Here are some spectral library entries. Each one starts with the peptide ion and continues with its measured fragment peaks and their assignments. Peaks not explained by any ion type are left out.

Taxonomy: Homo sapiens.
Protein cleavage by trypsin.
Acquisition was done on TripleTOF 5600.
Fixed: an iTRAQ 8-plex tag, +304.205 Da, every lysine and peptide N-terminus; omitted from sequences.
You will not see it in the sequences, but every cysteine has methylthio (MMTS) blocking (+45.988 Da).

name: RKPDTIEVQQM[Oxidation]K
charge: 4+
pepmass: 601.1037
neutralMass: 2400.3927
mass_to_charge: [101.071,299.677,305.211,451.318,534.354,598.351,645.386,660.422,662.409,708.398,709.381,726.412,836.463,837.443,865.605,1105.696,1188.737,1201.201,1206.740,1291.826,1319.834,1431.845,1448.862,1547.936,1647.987,1675.986,1804.051]
i: [8.7,2.6,11.7,74.5,33.3,29.0,17.9,8.9,9.1,9.6,10.5,15.1,3.9,3.6,2.4,39.8,6.2,4.5,3.3,11.3,4.0,5.9,100.0,8.3,3.3,15.9,3.9]
assignment: ["Imm-Q","y2(2+)","tag ion","y1","y2-64","y2","internal KPD","b6(2+)","y3-64","y3-18","y3-17","y3","y4-18","y4-17","a2","b4","b5-18","prec(2+)","b5","a6","b6","b7-17","b7","b8","a9","b9","b10"]
Posterior probability: 99%